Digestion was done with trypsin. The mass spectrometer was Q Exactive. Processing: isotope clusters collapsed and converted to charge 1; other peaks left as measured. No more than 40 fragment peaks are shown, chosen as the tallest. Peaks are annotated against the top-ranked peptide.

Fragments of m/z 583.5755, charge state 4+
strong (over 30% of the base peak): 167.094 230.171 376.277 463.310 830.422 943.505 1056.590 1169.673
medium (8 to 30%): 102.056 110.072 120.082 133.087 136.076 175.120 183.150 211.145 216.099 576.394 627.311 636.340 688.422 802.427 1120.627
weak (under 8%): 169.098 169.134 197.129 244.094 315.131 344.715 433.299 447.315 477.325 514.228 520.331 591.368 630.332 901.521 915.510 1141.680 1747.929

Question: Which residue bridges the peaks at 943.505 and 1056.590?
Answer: The spacing comes out at 113.085. That corresponds to leucine or isoleucine (L/I), residue mass 113.084.

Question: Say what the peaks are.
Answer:
376.277  y1 +K[+229.1629]
463.310  y2 +S
576.394  y3 +L
636.340  b3 +[+229.1629]-MFQ
830.422  b4 +H[+57.0215]
943.505  b5 +I
1056.590  b6 +L
1169.673  b7 +L
802.427  a4
915.510  a5
1141.680  a7
183.150  int LP-28
211.145  int LP
102.056  imm E
110.072  imm H
120.082  imm F
230.171  intact tag

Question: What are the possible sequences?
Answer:
1) [+229.1629]-MFQH[+57.0215]ILLPTDGSELSK[+229.1629], probability 0.90

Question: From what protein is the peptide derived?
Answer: Universal stress protein (H16_A2220, Q0K9K4), residues 1 to 16.

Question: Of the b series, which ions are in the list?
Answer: b3, b4, b5, b6 and b7.

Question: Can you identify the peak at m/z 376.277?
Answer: For m/z 376.277, the assignment is y1: the last residue (K), charge 1+.